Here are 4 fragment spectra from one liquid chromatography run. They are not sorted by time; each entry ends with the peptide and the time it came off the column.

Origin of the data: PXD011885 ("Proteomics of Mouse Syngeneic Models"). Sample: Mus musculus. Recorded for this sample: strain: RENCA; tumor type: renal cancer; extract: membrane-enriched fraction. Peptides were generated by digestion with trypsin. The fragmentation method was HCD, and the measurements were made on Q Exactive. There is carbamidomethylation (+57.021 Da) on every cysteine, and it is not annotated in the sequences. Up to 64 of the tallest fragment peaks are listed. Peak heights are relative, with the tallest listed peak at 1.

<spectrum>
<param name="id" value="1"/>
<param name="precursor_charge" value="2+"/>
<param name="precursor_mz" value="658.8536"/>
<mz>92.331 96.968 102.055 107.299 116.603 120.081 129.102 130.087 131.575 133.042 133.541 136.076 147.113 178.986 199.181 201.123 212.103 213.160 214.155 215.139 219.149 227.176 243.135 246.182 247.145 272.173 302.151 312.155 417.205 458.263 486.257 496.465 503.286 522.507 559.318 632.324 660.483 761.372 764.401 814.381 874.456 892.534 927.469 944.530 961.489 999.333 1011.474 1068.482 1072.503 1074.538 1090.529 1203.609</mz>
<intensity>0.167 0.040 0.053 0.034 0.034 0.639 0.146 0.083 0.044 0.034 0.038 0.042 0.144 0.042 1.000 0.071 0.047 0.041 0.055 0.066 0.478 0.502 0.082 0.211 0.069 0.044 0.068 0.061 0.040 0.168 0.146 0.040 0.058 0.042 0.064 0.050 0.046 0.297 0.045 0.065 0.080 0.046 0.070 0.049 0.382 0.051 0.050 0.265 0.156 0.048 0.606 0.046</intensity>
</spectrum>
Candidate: LLESLEEQEVK
Probability correct: 99%
Fragment ions: 147.11 y1, 246.18 y2, 503.29 y4, 632.32 y5, 761.37 y6, 874.46 y7, 961.49 y8, 1090.53 y9, 1203.61 y10, 227.18 b2, 129.10 y1-H2O, 130.09 y1-NH3, 486.26 y4-NH3, 199.18 a2, 201.12 int(SL), 215.14 int(LE-CO), 243.14 int(LE), 102.06 imm(E)
Retention time: 72.8 min

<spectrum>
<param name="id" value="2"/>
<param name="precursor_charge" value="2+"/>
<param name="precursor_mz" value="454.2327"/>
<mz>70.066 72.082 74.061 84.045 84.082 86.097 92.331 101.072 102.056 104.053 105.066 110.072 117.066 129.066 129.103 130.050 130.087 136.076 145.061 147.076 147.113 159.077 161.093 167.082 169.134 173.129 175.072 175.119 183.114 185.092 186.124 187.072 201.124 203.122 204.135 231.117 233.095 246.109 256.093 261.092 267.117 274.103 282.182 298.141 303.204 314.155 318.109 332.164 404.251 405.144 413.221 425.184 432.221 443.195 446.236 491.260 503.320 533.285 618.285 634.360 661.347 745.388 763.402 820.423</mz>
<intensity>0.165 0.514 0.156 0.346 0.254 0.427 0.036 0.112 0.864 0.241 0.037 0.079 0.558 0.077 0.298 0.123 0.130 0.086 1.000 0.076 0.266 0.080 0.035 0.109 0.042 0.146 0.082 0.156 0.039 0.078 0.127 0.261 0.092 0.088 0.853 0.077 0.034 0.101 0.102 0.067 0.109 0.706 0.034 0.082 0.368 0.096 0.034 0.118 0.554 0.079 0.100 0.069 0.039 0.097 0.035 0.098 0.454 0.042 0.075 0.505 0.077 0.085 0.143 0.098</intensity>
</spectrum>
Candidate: SGEMVTVGK
Probability correct: 99%
Fragment ions: 147.11 y1, 204.14 y2, 303.20 y3, 404.25 y4, 503.32 y5, 634.36 y6, 763.40 y7, 820.42 y8, 145.06 b2, 274.10 b3, 405.14 b4, 129.10 y1-H2O, 130.09 y1-NH3, 186.12 y2-H2O, 745.39 y7-H2O, 256.09 b3-H2O, 117.07 a2, 246.11 a3, 159.08 int(GE-CO), 173.13 int(VT-CO), 183.11 int(VT-H2O), 187.07 int(GE), 201.12 int(VT), 203.12 int(MV-CO), 231.12 int(MV), 233.10 int(EM-CO), 261.09 int(EM), 314.16 int(MVT-H2O), 332.16 int(MVT), 72.08 imm(V), 74.06 imm(T), 84.05 imm(E-H2O), 84.08 imm(K-NH3), 102.06 imm(E), 104.05 imm(M)
Retention time: 39.5 min

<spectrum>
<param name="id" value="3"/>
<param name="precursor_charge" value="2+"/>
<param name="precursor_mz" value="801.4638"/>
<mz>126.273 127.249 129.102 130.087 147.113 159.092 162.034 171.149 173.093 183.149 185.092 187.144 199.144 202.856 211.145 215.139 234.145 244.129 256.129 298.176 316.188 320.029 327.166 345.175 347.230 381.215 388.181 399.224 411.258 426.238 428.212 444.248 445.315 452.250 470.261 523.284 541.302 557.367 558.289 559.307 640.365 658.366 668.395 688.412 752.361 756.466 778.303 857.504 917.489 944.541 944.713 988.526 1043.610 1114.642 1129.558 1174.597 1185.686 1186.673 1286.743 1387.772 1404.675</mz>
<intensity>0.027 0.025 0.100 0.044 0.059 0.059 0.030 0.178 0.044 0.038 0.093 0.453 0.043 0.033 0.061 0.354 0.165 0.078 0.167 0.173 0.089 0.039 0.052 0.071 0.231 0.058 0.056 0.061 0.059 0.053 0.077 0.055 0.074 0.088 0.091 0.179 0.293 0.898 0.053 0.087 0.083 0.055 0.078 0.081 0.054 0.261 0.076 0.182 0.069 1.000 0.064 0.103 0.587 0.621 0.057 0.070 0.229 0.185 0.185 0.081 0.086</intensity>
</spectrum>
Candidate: TLTTAAVSTAQPILSK
Probability correct: 99%
Fragment ions: 147.11 y1, 234.15 y2, 347.23 y3, 557.37 y5, 756.47 y7, 857.50 y8, 944.54 y9, 1043.61 y10, 1114.64 y11, 1185.69 y12, 1286.74 y13, 1387.77 y14, 215.14 b2, 316.19 b3, 559.31 b6, 658.37 b7, 917.49 b10, 129.10 y1-H2O, 130.09 y1-NH3, 668.40 y6-NH3, 298.18 b3-H2O, 399.22 b4-H2O, 470.26 b5-H2O, 541.30 b6-H2O, 640.37 b7-H2O, 187.14 a2, 173.09 int(TA), 183.15 int(PI-CO), 211.15 int(PI), 244.13 int(TAA), 345.18 int(TTAA), 388.18 int(STAQ), 411.26 int(PILS)
Probable co-eluting peptide: VVDDWANDGWGLKK, 2+, precursor 801.90. Ions: 199.14 b2, 445.32 y4, 688.41 y6, 988.53 y9, 1174.60 y10
Retention time: 81.2 min

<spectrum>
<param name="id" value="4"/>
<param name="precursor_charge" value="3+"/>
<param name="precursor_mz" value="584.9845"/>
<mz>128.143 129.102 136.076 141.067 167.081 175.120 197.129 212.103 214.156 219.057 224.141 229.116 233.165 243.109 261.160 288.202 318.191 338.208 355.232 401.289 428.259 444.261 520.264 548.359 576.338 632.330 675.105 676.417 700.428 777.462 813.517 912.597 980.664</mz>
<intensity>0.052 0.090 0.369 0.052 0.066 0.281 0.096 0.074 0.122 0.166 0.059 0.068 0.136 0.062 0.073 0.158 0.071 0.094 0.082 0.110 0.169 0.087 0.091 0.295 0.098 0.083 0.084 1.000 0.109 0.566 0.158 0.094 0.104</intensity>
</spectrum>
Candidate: QLLYSENQTGAFLIR
Probability correct: 99%
Fragment ions: 175.12 y1, 288.20 y2, 401.29 y3, 548.36 y4, 676.42 y6, 777.46 y7, 355.23 b3, 444.26 y8-H2O^2, 224.14 b2-H2O, 338.21 b3-NH3, 214.16 a2, 233.17 int(FL-CO), 243.11 int(NQ), 261.16 int(FL), 136.08 imm(Y)
Retention time: 100.7 min